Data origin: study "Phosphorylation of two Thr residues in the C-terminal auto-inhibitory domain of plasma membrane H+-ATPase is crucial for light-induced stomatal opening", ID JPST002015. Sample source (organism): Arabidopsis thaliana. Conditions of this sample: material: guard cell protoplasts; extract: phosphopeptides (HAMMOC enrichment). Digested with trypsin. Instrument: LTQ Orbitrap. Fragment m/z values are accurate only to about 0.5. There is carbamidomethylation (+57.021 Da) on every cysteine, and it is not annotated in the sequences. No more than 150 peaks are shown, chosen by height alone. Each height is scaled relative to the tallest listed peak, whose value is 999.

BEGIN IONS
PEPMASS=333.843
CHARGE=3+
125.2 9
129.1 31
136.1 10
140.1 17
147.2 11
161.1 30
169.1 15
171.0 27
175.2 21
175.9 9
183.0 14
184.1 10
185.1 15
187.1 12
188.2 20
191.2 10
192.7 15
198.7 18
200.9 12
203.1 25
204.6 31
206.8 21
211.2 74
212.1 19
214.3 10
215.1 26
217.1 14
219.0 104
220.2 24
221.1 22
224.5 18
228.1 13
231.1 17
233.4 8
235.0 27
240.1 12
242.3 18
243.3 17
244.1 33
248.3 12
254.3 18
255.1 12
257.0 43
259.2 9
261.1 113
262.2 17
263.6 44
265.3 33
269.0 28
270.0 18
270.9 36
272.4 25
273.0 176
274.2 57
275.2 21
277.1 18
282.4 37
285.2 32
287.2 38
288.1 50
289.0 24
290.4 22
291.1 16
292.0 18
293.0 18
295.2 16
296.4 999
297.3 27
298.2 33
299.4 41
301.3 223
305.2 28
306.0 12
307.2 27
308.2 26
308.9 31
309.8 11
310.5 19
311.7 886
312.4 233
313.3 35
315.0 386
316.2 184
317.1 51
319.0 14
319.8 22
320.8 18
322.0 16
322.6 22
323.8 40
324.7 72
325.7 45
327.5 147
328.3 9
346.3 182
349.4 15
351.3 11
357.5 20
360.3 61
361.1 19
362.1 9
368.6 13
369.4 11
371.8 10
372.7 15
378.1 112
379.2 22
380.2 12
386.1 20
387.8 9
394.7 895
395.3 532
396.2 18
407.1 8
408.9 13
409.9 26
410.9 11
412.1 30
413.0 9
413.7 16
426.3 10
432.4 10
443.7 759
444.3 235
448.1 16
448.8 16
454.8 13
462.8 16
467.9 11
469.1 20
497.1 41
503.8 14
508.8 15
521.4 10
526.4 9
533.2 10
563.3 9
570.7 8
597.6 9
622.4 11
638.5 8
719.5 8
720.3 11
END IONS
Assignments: y1 +R (175.2), y5(2+) (311.7), y6(2+) +S[Phospho] (395.3), y7(2+) +P (443.7), y7(3+) (296.4), b2 +LP (211.2), b3 +S[Phospho] (378.1), y6-H3PO4(2+) (346.3), precursor-H3PO4(3+) (301.3), b3 iso1 (379.2)
Leading candidate: LPS[Phospho]PPPRR
Estimated probability: 95%
Monoisotopic mass: 998.5063 Da | Bonds covered: 4 of 7